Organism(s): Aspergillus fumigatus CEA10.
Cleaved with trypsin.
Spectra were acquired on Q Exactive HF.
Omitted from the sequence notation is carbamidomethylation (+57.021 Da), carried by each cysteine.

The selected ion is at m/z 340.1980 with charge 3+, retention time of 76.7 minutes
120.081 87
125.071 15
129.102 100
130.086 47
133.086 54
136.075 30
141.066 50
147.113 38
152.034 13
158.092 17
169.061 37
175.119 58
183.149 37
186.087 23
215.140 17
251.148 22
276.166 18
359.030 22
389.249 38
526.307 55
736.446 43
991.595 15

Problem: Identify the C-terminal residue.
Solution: Residue: arginine (R).

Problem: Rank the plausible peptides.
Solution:
* ANPPIHLTR | very high, 99%

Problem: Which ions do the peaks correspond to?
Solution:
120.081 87 none
125.071 15 none
129.102 100 none
130.086 47 none
133.086 54 none
136.075 30 none
141.066 50 none
147.113 38 none
152.034 13 none
158.092 17 a2
169.061 37 b2-NH3
175.119 58 y1
183.149 37 none
186.087 23 b2
215.140 17 none
251.148 22 none
276.166 18 y2
359.030 22 none
389.249 38 y3
526.307 55 y4
736.446 43 y6
991.595 15 none

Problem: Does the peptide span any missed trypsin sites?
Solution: Zero.

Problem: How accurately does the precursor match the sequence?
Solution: The mass error is +0.2 ppm, as the calculated m/z is 340.1979.